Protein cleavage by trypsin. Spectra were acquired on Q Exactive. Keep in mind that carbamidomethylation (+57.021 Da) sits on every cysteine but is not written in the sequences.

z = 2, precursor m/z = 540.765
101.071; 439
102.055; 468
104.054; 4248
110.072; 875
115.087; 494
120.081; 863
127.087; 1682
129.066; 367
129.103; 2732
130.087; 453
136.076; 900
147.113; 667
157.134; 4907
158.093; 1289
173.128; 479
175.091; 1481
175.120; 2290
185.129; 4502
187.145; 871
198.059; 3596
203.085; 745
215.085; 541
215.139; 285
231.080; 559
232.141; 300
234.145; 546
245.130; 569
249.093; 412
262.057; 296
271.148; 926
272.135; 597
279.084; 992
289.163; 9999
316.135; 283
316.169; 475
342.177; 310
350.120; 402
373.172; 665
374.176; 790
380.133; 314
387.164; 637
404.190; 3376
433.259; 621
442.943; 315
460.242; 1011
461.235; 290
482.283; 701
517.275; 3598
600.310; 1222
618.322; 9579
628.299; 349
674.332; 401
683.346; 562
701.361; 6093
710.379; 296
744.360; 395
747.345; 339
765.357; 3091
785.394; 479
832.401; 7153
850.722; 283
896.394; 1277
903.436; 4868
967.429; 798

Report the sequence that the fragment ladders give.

Taking the precursor at m/z 540.765 with its charge of 2+, we get a neutral mass of 1079.515 Da.

Start at 19.018 (water plus a proton) and follow the y series from the C-terminus:
y1 175.120: +156.102 = R
y2 232.141: +57.021 = G
y3 289.163: +57.022 = G
y4 404.190: +115.027 = D
y5 517.275: +113.085 = L/I
y6 618.322: +101.047 = T
y7 765.357: +147.035 = M(+15.99)
y8 896.394: +131.037 = M
y9 967.429: +71.035 = A
From: last y ion; to: whole peptide (MH+); difference: 113.09 = L/I

Beginning at a proton (1.007), read the b ions from the N-terminus:
b2 185.129: +184.122 = maybe A + L/I; order not shown
b3 316.169: +131.040 = M

The spectrum matches IAMM[+15.9949]TLDGGR, whose calculated mass is 1079.510 Da. The masses do not tell L from I, so that choice is not read from the ladders.

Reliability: very strong
Marked peaks:
- 289.16: y3
- 618.32: y6
- 832.40: y8-CH4SO
- 701.36: y7-CH4SO
- 157.13: a2
- 903.44: y9-CH4SO
- 185.13: b2
- 104.05: M immonium
- 517.28: y5
- 404.19: y4
- 765.36: y7
- 175.12: y1
- 175.09: int(AM-CO)
- 158.09: y1-NH3
- 896.39: y8
- 600.31: y6-H2O
- 279.08: int(MM[+15.9949])
- 187.15: int(TL-CO)
- 967.43: y9
- 374.18: y7-H2O++
- 203.09: int(AM)
- 387.16: y4-NH3
- 272.14: y3-NH3
- 231.08: int(M[+15.9949]T-H2O)
- 785.39: b8-CH4SO
- 316.17: b3
- 249.09: int(M[+15.9949]T)
- 350.12: int(AMM[+15.9949])
- 747.35: y7-H2O
- 380.13: int(MM[+15.9949]T)
- 232.14: y2
- 215.14: int(TL)